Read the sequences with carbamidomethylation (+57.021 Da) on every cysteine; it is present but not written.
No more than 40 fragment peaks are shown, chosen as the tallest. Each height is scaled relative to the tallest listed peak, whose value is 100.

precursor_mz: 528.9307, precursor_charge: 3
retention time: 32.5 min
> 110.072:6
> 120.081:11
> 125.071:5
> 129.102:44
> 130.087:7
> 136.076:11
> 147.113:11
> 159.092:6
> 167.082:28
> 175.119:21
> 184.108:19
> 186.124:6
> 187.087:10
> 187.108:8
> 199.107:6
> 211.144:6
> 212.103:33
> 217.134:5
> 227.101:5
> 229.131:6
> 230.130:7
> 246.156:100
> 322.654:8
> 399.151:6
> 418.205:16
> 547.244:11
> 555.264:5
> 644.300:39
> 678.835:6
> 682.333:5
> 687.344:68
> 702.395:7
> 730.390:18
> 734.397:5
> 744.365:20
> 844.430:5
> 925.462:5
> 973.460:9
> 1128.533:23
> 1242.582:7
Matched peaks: y1 +R (175.119), y2 +A (246.156), y4 +GD (418.205), y5 +E (547.244), y6 +P (644.300), y6^2 (322.654), y9 +SLE (973.460), y12^2 +PFR (687.344), y13^2 +N (744.365), b2 +PN (212.103), y2-NH3 (229.131), y12-NH3^2 (678.835), b6-NH3 (682.333), a2 (184.108), internal-EP-CO (199.107), internal-EP (227.101), internal-PEGD (399.151), internal-PFRSLE (730.390), Imm-F (120.081)
Sequence: PNPFRSLEPEGDAR (very high, 99%)
PTMs: none
Formula: C68H105N21O23
Calculated mass: 1583.7692 Da
Matched intensity: 65%
Bonds covered: 8 of 13
Observed mass: 1583.770 Da
Residues the ladder does not order: P3-R5, S6-E8, G11-D12

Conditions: Conditions of this sample: run type: standard. These are HCD spectra. Source: synthetic peptides.